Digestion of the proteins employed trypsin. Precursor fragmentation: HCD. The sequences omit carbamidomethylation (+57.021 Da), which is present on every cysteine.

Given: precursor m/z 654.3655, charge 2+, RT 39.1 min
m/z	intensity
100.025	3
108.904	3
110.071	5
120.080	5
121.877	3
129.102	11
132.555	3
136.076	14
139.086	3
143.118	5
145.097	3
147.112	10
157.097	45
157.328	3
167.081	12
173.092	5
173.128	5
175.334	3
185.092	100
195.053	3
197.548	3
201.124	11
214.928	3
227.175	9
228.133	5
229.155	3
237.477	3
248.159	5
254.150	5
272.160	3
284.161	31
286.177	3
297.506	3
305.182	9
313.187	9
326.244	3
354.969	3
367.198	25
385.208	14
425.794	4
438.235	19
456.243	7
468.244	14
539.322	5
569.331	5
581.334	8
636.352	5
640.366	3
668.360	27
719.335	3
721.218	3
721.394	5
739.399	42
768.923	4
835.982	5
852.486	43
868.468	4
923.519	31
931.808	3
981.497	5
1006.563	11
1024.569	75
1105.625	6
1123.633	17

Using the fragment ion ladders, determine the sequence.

Precursor (2+) at m/z 654.3655: neutral mass 1306.716 Da.

Beginning at water plus a proton (19.018), read the y ions from the C-terminus:
y1 147.112: +128.094 = K
y2 248.159: +101.047 = T
y3 305.182: +57.023 = G
y4 468.244: +163.062 = Y
y5 581.334: +113.090 = L/I
y6 668.360: +87.026 = S
y7 739.399: +71.039 = A
y8 852.486: +113.087 = L/I
y9 923.519: +71.033 = A
y10 1024.569: +101.050 = T
y11 1123.633: +99.064 = V
Last y -> MH+ (whole peptide): 184.09 = possibly P + S

The b ladder begins at 1.007 (a proton) and is read from the N-terminus:
b2 185.092: +184.085 = possibly P + S
b3 284.161: +99.069 = V
b4 385.208: +101.047 = T
b5 456.243: +71.035 = A
b6 569.331: +113.088 = L/I
b7 640.366: +71.035 = A

These steps get as far as (184.085 Da)VTALASLYGTK, leaving the gaps open. Any L could be I.

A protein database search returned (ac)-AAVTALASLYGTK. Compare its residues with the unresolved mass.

184.085: (ac)-AA, 184.085 by calculation
Calculated mass 1306.713 Da; observed 1306.716 Da.

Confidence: confident
Fragment annotation: y1-H2O (129.10) | Y immonium (136.08) | int(TA-CO) (145.10) | y1 (147.11) | a2 (157.10) | b2-H2O (167.08) | int(TA) (173.09) | int(VT-CO) (173.13) | b2 (185.09) | int(VT) (201.12) | y2 (248.16) | int(AVT-H2O) (254.15) | int(AVT) (272.16) | b3 (284.16) | int(TAL) (286.18) | y3 (305.18) | b4-H2O (367.20) | b4 (385.21) | b5-H2O (438.24) | b5 (456.24) | y4 (468.24) | b6 (569.33) | y5 (581.33) | b7 (640.37) | y6 (668.36) | y7-H2O (721.39) | y7 (739.40) | y8 (852.49) | y9 (923.52) | y10-H2O (1006.56) | y10 (1024.57) | y11-H2O (1105.63) | y11 (1123.63)